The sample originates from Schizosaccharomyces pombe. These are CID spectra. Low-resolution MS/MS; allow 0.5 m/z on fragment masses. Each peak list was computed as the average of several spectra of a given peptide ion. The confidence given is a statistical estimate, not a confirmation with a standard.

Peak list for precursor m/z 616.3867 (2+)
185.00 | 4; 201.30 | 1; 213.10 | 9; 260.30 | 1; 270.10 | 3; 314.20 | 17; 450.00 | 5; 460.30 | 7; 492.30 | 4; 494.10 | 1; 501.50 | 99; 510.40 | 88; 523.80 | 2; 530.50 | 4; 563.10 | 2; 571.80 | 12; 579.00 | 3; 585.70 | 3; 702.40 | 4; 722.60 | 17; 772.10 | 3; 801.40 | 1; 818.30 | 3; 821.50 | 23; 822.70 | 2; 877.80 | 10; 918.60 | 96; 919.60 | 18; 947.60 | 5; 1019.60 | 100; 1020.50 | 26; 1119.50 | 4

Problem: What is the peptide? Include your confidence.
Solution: IVTPVYVSILK
Assignment confidence: high

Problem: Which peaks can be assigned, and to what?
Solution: 213.10: b2, 260.30: y2, 314.20: b3, 460.30: y4, 492.30: b5-H2O, 501.50: y9-H2O++, 510.40: b5 or y9++, 722.60: y6, 821.50: y7, 918.60: y8, 919.60: y8 isotope, 1019.60: y9, 1020.50: y9 isotope

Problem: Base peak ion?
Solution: The ion observed at m/z 1019.60 is y9. It represents the last 9 residues (TPVYVSILK), charge 1+.

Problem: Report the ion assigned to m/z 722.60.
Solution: The ion y6 accounts for m/z 722.60: the last 6 residues (YVSILK), charge 1+.

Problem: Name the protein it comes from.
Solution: SAGA complex/NuA4 acetyltransferase complex subunit Tra1 (tra1, Q9HFE8), residues 1829 to 1839.